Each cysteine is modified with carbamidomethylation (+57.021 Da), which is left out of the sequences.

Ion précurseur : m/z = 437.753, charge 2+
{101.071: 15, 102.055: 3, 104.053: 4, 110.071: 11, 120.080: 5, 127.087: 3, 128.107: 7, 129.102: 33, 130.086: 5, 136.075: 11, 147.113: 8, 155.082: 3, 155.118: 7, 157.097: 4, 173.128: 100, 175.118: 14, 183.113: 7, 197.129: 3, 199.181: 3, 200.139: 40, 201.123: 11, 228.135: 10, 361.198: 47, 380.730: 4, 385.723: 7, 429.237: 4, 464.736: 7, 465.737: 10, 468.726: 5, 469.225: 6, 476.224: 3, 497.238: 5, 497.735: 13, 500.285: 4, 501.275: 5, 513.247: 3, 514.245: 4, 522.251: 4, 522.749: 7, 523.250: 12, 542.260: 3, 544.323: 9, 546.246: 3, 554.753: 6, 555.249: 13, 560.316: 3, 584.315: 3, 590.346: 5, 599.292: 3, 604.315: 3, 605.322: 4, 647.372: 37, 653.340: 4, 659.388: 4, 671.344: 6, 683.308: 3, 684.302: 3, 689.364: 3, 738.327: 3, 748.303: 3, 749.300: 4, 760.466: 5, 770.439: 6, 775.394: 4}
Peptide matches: {"NLGSIKDK": "moderate", "NIGVTDKK": "very low"}
Explained peaks, assuming the first:
129.102 y1-H2O
130.086 y1-NH3
147.113 y1
200.139 a2
228.135 b2
380.730 y7++
429.237 p-NH3++
590.346 y5
647.372 y6
760.466 y7

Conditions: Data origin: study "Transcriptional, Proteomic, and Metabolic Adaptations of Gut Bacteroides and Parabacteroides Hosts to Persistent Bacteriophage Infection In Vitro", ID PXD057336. The enzyme used for digestion was trypsin. Run on Orbitrap Exploris 480, fragmented with HCD.